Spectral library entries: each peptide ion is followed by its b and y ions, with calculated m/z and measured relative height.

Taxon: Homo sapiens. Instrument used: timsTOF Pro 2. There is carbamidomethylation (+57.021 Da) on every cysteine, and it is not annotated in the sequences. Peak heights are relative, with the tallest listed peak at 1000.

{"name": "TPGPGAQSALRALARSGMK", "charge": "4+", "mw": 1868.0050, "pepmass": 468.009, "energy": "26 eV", "mz": [335.175, 410.203, 417.237, 422.207, 481.241, 495.287, 551.829, 554.299, 578.308, 587.348, 630.864, 649.345, 694.893, 730.412, 758.922, 762.429, 807.449, 833.466, 835.960], "intensity": [131, 38, 214, 193, 199, 172, 354, 242, 230, 121, 489, 273, 547, 229, 1000, 90, 309, 87, 297], "ann": ["y3", "b5", "y8++", "y4", "b6", "y9++", "y10++", "b12++", "y5", "y11++", "y12++", "y6", "y13++", "y14++", "y15++", "y7", "y16++", "y8", "y17++"]}

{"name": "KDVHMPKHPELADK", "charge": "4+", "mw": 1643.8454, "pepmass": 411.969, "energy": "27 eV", "mz": [262.140, 333.177, 336.682, 446.261, 480.257, 517.785, 575.304, 583.305, 600.303, 672.356, 692.364, 708.350, 809.415, 836.445, 937.510, 1034.563], "intensity": [798, 595, 1000, 702, 351, 792, 322, 423, 815, 952, 637, 589, 393, 274, 447, 268], "ann": ["y2", "y3", "y6++", "y4", "b4", "y9++", "y5", "y10++", "b10++", "y6", "b12++", "b6", "y7", "b7", "y8", "y9"]}

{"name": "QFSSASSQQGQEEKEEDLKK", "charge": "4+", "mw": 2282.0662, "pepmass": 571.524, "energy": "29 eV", "mz": [275.208, 276.134, 503.319, 521.235, 574.296, 608.267, 632.361, 666.836, 730.865, 761.404, 794.894, 838.410, 881.926, 917.445, 960.961, 1332.664], "intensity": [409, 486, 346, 582, 529, 284, 221, 1000, 423, 375, 697, 601, 471, 476, 399, 279], "ann": ["y2", "b2", "y4", "b5", "y9++", "b6", "y5", "y11++", "y12++", "y6", "y13++", "y14++", "y15++", "y16++", "y17++", "y11"]}